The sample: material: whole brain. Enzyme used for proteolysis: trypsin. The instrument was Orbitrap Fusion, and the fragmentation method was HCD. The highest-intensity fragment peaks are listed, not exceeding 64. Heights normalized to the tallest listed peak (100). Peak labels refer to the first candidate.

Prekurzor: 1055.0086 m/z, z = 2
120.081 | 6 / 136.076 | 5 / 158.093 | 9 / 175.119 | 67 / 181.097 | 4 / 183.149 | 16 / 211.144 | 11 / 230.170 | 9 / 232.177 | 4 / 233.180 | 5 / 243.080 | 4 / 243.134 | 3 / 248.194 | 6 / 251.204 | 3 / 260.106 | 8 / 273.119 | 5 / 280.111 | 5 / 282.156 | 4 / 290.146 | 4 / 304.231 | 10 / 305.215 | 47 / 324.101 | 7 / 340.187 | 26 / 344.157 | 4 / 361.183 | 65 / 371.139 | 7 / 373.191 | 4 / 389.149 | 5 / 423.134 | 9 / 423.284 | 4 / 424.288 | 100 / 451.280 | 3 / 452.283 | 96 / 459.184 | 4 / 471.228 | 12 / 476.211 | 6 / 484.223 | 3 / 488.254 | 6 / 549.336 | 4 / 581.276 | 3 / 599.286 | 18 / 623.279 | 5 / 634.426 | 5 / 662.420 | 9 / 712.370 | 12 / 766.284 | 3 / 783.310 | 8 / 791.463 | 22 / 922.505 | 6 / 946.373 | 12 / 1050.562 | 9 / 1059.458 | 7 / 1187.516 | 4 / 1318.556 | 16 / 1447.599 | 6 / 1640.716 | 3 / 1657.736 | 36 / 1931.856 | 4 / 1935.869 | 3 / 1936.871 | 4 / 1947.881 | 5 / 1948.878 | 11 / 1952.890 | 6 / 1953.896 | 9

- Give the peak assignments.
  y1 +R (175.12); y2 +D (290.15); y3 +A (361.18); y4 +D (476.21); y5 +F (623.28); y6 +C(+57.02) (783.31); y7 +Y (946.37); y8 +I (1059.46); y9 +Q (1187.52); y10 +M (1318.56); y11 +E (1447.60); y13 +PL (1657.74); b1 +(+304.21)-F (452.28); b2 +P (549.34); b3 +L (662.42); b4 +E (791.46); b5 +M (922.51); b6 +Q (1050.56); y1-NH3 (158.09); y2-NH3 (273.12); y3-NH3 (344.16); y4-NH3 (459.18); y6-NH3 (766.28); y13-NH3 (1640.72); a1 (424.29); a3 (634.43); int. PL-CO (183.15); int. PL (211.14); int. LE (243.13); int. MQ (260.11); int. YC(+57.02) (324.10); int. PLE (340.19); int. EMQ-H2O (371.14); int. MQI (373.19); int. EMQ (389.15); int. C(+57.02)FD (423.13); int. PLEM (471.23); int. PLEMQ (599.29); int. PLEMQI (712.37); imm. F (120.08); imm. Y (136.08); intact tag (305.22)

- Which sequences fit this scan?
  (+304.21)-FPLEMQIYC(+57.02)FDADR (prob. 0.99)

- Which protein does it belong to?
  Receptor-type tyrosine-protein phosphatase zeta (Ptprz1, Q62656), residues 149 to 162.

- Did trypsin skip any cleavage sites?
  No missed sites.

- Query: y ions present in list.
  y1, y2, y3, y4, y5, y6, y7, y8, y9, y10, y11 and y13.